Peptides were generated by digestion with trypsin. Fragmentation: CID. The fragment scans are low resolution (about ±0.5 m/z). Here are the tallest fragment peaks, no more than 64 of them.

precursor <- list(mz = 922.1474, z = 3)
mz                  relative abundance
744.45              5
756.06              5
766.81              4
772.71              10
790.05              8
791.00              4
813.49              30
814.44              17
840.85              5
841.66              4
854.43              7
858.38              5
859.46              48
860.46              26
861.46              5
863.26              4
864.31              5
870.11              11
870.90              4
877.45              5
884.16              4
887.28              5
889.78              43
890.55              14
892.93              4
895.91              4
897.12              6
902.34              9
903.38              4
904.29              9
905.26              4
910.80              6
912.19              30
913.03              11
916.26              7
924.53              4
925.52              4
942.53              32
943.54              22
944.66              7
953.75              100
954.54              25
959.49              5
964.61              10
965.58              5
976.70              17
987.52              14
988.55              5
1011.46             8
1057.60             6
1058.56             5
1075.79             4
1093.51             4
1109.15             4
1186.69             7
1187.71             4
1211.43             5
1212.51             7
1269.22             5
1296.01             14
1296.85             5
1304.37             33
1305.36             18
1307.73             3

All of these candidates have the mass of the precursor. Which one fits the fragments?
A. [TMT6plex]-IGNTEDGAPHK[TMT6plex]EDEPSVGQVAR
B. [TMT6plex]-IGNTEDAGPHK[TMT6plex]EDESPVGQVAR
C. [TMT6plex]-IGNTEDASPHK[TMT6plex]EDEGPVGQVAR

Choice A ([TMT6plex]-IGNTEDGAPHK[TMT6plex]EDEPSVGQVAR).

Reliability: firm
Fragment assignments: [(953.75, "y16++"), (859.46, "b6"), (889.78, "y14++"), (942.53, "y9"), (813.49, "y8"), (912.19, "b13++"), (860.46, "b6 13C"), (943.54, "y9 13C"), (976.70, "b14++"), (814.44, "y8 13C"), (987.52, "b8"), (1296.01, "b21++"), (772.71, "y12++"), (790.05, "b11++"), (1186.69, "y11"), (1057.60, "y10"), (988.55, "b8 13C"), (744.45, "b5"), (1187.71, "y11 13C"), (924.53, "y9-H2O")]